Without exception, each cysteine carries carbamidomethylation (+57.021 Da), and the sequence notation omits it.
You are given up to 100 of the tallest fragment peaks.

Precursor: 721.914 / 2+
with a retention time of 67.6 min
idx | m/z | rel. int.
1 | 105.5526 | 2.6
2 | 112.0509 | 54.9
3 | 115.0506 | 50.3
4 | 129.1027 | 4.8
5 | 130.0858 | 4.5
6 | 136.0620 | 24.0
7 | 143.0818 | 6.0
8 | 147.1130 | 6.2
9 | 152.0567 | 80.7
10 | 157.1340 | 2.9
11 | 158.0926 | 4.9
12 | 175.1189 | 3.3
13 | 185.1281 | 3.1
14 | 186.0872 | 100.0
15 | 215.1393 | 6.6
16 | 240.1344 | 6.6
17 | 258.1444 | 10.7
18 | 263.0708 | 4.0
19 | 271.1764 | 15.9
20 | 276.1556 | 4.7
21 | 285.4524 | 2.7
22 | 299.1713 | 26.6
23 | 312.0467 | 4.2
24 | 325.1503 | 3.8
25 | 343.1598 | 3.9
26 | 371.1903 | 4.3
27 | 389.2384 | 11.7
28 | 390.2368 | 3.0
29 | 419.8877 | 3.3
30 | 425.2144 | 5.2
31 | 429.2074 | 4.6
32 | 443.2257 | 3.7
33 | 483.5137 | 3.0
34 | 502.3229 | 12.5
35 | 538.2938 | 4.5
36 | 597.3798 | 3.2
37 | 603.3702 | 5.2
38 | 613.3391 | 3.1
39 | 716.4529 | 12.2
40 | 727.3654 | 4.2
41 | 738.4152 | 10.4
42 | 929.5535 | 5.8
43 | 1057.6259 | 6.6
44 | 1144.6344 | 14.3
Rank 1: [Carbamyl]-AALSGANVLTLIEK
Match confidence: 99%
Lower-ranked matches: n/a
PTMs: carbamylation on the N-terminus
Share of listed intensity explained: 54%
Protein match: Prolow-density lipoprotein receptor-related protein 1 (LRP1, Q07954)
Location: 2361-2374
Protein's organism: Homo sapiens
Interpreted peaks: 186.09 is b2+; 115.05 is b1+; 299.17 is b3+; 271.18 is a3+; 502.32 is y4+; 716.45 is y6+; 389.24 is y3+; 258.14 is y2-H2O+; 1057.63 is y10+; 215.14 is internal-LT; 147.11 is y1+; 603.37 is y5+; 425.21 is b5-H2O+; 158.09 is a2+; 129.10 is y1-H2O+; 276.16 is y2+; 130.09 is y1-NH3+; 727.37 is b8+; 443.23 is b5+; 185.13 is internal-AL; 157.13 is internal-AL-CO

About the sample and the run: This sample is of Homo sapiens origin. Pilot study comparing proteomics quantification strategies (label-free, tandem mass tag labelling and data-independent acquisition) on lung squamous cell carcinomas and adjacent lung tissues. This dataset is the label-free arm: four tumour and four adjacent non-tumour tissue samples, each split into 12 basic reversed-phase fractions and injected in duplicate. The sample: material: lung tissue; clinical group: lung squamous cell carcinoma tumor; method: label-free LC-MS/MS, Q Exactive, basic reversed-phase fractionation; fraction: bRPLC fraction 05. Digestion enzyme: trypsin. MS/MS fragmentation: HCD.